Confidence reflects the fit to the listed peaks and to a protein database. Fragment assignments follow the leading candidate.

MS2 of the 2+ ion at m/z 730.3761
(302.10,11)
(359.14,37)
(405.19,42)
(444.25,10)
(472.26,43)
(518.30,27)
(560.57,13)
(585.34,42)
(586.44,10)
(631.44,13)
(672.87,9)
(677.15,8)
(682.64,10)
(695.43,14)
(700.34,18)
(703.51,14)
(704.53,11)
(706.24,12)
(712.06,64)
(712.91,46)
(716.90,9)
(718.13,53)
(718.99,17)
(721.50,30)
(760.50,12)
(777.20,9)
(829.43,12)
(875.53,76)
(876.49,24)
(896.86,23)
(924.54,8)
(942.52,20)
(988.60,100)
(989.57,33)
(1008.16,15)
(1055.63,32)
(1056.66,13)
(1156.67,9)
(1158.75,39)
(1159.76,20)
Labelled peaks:
405.19 → y3 +TER
518.30 → y4 +L
631.44 → y5 +I
760.50 → y6 +E
875.53 → y7 +D
988.60 → y8 +I
1158.75 → y10 +GL
672.87 → y11++ +W
302.10 → b2 +DW
359.14 → b3 +G
472.26 → b4 +L
585.34 → b5 +I
700.34 → b6 +D
829.43 → b7 +E
942.52 → b8 +I
1055.63 → b9 +L
1156.67 → b10 +T
924.54 → b8-H2O
444.25 → a4
721.50 → prec-H2O++
586.44 → b5 isotope
876.49 → y7 isotope
989.57 → y8 isotope
1056.66 → b9 isotope
1159.76 → y10 isotope
Ranking: {"DWGLIDEILTER": "very high"}
Modified residues: none; Chemical formula: C65H102N16O22; Theoretical neutral mass: 1458.7355 Da; Intensity explained: 68%; Protein's organism: Chlamydomonas reinhardtii; Observed mass: 1458.738 Da; Stretches of unproven order: E11-R12

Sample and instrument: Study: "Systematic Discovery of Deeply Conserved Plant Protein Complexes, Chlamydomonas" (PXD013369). The biological source of the sample is Chlamydomonas reinhardtii. Sample details: run type: fraction series; strain: UTEX 2337 (cell wall-less); material: whole cells; extract: nuclear extract (CelLytic PN kit); method: size exclusion fractionation (BioSep-SEC-s4000), Orbitrap Fusion; fraction: 27. Cleavage enzyme: trypsin. Fragment masses are of low resolution, good to about 0.5 m/z.